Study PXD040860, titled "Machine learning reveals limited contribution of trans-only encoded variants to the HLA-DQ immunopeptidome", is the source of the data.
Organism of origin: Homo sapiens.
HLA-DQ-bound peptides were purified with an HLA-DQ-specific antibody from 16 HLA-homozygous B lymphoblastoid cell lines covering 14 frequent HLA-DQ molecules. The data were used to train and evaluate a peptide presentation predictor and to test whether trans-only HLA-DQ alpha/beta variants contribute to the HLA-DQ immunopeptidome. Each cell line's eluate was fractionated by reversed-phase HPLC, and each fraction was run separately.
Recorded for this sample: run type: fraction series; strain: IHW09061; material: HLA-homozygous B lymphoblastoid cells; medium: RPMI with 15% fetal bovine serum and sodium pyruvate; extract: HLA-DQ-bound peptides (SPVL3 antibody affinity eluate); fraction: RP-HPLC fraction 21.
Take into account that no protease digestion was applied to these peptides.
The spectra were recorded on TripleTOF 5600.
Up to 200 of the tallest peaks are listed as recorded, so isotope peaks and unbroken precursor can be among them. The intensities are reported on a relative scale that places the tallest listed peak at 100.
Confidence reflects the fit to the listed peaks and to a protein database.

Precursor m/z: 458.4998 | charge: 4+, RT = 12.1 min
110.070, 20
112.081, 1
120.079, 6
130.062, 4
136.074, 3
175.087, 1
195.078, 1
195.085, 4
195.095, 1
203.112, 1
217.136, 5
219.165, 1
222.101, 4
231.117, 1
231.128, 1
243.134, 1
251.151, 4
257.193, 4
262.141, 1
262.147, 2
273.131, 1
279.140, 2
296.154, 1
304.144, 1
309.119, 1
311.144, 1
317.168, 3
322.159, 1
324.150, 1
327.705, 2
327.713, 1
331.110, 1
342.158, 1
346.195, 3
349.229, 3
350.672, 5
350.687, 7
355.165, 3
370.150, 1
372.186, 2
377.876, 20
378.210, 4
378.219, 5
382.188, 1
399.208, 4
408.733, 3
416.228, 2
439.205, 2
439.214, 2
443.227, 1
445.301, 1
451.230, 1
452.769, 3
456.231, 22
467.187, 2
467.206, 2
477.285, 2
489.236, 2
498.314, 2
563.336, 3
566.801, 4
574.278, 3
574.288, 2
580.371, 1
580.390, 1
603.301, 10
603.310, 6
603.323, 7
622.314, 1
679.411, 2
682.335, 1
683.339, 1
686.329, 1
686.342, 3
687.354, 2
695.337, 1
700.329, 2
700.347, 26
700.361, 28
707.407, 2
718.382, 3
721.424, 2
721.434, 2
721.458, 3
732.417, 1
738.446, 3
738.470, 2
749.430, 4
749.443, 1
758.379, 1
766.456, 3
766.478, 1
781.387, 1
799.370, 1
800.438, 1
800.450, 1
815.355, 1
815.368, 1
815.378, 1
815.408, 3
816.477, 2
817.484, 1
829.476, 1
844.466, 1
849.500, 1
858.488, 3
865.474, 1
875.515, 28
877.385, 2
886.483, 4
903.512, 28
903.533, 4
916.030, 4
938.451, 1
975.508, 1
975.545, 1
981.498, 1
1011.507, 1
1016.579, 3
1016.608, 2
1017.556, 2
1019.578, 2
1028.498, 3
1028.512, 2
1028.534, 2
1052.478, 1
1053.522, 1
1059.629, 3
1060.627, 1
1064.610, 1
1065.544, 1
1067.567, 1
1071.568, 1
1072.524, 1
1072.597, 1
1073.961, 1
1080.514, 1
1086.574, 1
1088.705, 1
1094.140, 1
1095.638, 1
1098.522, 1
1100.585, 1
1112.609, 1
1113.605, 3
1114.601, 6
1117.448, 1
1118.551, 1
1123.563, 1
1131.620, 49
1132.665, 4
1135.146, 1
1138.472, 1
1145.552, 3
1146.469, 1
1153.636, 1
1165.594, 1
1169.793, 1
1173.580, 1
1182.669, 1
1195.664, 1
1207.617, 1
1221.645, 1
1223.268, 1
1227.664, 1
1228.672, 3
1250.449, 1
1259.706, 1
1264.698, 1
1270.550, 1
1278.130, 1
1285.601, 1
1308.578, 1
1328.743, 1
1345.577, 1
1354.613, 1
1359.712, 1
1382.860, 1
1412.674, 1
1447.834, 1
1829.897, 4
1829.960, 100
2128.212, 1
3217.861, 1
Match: RPRVAWHIDPFGHSR
Conf.: high
Runners-up: n/a
Precursor mass error: +8.2 ppm | Matched intensity: 45% | Source protein: Lysosomal alpha-mannosidase (MAN2B1, O00754) | Protein's organism: Homo sapiens | Observed mass: 1829.970 Da | Residues the ladder does not order: R1-A5, S14-R15
Ions assigned:
- 110.070: imm H
- 120.079: imm F
- 195.085: internal GH
- 251.151: internal HI
- 262.147: y2
- 296.154: internal WH-28
- 324.150: internal WH
- 342.158: y6-17^2
- 350.687: y6^2
- 377.876: b9^3
- 378.210: b9^3 isotope
- 382.188: y3-17
- 399.208: y3
- 439.205: y4-17
- 439.214: internal PFGH
- 456.231: y4
- 563.336: b5-17
- 580.371: b5
- 603.301: y5
- 682.335: y6-18
- 683.339: y6-17
- 700.347: y6
- 738.446: a6
- 749.430: b6-17
- 766.456: b6
- 815.408: y7
- 875.515: a7
- 886.483: b7-17
- 903.512: b7
- 1016.579: b8
- 1065.544: y9
- 1113.605: b9-18
- 1114.601: b9-17
- 1131.620: b9
- 1228.672: b10